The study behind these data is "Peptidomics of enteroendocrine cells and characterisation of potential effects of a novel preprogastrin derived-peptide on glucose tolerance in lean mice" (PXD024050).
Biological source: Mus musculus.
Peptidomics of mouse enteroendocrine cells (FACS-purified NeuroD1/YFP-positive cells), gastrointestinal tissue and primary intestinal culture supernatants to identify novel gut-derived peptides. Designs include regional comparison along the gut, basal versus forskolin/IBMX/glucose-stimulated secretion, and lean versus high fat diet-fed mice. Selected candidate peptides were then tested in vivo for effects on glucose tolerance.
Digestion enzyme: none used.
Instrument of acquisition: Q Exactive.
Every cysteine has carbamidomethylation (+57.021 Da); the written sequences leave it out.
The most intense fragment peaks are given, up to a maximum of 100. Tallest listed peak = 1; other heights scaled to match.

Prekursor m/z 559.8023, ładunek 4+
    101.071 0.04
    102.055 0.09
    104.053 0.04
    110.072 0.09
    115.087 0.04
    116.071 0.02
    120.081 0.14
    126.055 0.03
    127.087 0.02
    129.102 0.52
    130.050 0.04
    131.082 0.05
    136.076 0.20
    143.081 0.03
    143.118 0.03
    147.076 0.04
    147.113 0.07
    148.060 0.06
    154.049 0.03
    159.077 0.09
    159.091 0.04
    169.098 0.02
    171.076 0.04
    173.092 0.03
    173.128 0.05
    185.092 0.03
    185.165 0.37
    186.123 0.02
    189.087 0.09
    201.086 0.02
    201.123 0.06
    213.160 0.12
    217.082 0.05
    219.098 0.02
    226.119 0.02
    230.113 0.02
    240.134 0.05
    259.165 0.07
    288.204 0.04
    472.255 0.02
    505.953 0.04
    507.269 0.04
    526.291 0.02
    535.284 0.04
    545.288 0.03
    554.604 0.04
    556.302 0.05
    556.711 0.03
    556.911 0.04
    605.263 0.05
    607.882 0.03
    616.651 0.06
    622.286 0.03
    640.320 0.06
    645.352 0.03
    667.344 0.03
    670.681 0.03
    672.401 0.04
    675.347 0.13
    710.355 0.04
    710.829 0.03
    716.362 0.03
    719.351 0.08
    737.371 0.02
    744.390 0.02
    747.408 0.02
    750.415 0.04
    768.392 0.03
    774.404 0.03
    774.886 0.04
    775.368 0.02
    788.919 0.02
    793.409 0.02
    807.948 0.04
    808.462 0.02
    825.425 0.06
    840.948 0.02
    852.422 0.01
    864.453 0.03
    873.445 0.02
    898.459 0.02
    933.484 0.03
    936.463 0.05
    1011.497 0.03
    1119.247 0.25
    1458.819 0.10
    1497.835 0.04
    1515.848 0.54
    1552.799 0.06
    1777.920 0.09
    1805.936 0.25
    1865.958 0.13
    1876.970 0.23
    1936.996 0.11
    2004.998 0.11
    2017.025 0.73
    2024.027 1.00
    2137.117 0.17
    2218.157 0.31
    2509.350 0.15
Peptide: VLSAADKGNVKAAWGKVGGHAAE [90%]
Molecular formula: C98H158N30O30; Precursor mass error: +1.8 ppm; Share of listed intensity explained: 29%; Backbone bonds with an ion: 9 of 22; From protein: Hemoglobin subunit alpha (HBA, P01966)
Ions assigned:
102.055 immonium E
110.072 immonium H
130.050 y1-H2O
148.060 y1
159.091 immonium W
185.165 a2
201.086 y2-H2O
213.160 b2
219.098 y2
230.113 int(SAA)
675.347 y21 3+
768.392 y8
825.425 y9
933.484 y19 2+
1011.497 y10
1865.958 y19
1936.996 y20
2024.027 y21
2137.117 y22